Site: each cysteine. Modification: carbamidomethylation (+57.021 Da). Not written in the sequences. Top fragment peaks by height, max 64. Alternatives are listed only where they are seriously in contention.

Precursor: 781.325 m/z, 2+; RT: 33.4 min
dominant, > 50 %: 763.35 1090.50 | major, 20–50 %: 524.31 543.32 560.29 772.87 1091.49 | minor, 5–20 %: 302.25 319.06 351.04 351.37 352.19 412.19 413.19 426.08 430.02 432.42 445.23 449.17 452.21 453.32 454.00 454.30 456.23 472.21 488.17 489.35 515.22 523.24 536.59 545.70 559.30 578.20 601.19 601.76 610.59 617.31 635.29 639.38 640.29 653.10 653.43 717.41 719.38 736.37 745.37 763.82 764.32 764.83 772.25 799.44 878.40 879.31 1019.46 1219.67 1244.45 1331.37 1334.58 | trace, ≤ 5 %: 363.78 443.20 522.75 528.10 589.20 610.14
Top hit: GGLDEPDDGYSHSGR
Probability correct: 99%
Runners-up: none in contention
PTMs: none; Theoretical neutral mass: 1560.6441 Da; Cleavages seen: 8 of 14; Source protein: RRM domain-containing protein (AB1Y20_014261, A0AB34IDI4); Order not shown by the fragments: G1-L3, P6-D7, G9-Y10, S13-R15
Marked peaks:
  302.25 y3-NH3+
  319.06 y3+
  456.23 y4+
  472.21 b5+
  543.32 y5+
  745.37 y7-H2O+
  763.35 y7+
  772.25 precursor-H2O++
  799.44 b8+
  878.40 y8+
  879.31 y8+ isotope
  1019.46 b10+
  1090.50 y10+
  1091.49 y10+ isotope
  1219.67 y11+
  1334.58 y12+

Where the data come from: This sample is of Prymnesium parvum origin. Conditions of this sample: strain: 12B1; material: lyophilized cell pellet; extract: tryptic peptides (urea/SDS lysate). The proteins underwent trypsin digestion. For these measurements the instrument was Orbitrap Fusion and fragmentation was done by CID. Fragment m/z values are accurate only to about 0.5.